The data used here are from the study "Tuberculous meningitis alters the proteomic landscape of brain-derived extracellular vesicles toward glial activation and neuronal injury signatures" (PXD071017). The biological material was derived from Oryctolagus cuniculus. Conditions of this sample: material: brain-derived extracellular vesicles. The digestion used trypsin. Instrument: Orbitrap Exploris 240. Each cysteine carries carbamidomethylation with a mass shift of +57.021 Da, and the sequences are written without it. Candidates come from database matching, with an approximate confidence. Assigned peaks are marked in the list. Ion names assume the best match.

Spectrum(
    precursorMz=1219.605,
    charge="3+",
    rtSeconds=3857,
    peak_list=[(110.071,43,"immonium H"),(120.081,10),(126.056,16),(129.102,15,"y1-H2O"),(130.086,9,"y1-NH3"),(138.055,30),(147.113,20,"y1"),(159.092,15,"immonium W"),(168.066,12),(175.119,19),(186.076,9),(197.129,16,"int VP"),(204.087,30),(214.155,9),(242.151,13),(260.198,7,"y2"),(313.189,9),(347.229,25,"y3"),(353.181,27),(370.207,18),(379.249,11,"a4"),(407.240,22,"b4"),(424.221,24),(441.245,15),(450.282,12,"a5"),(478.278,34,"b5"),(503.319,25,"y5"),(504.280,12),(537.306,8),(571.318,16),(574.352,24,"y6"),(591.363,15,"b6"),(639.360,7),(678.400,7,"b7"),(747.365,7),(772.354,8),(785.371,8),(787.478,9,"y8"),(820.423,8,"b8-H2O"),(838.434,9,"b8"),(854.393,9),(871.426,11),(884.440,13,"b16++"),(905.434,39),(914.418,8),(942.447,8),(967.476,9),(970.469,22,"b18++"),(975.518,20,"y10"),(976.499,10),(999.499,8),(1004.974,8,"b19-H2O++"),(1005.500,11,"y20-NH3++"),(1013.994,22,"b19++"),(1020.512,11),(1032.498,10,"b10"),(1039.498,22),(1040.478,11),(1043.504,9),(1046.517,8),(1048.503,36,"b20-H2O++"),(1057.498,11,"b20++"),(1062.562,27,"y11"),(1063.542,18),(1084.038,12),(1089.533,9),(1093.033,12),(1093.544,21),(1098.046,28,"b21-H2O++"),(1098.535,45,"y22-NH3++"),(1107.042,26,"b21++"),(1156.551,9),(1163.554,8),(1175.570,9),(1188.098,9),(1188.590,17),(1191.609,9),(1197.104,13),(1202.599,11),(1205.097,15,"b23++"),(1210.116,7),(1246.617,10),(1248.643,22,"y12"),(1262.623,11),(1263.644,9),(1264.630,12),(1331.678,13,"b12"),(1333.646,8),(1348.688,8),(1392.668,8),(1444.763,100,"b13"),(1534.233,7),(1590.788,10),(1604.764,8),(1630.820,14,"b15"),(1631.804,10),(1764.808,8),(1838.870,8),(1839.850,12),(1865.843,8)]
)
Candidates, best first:
1. LGVHALSCHGWILGEHGDSSVPVWSGMNVAGVSLK, probability 99%
Modified residues: only the fixed ones; Chemical formula: C162H250N46O47S2; Explained intensity: 50%; Stretches of unproven order: L1-H4, H9-G10, W11-I12, G14-E15, G17-D18, P22-V23, G26-M27, N28-V29, G31-V32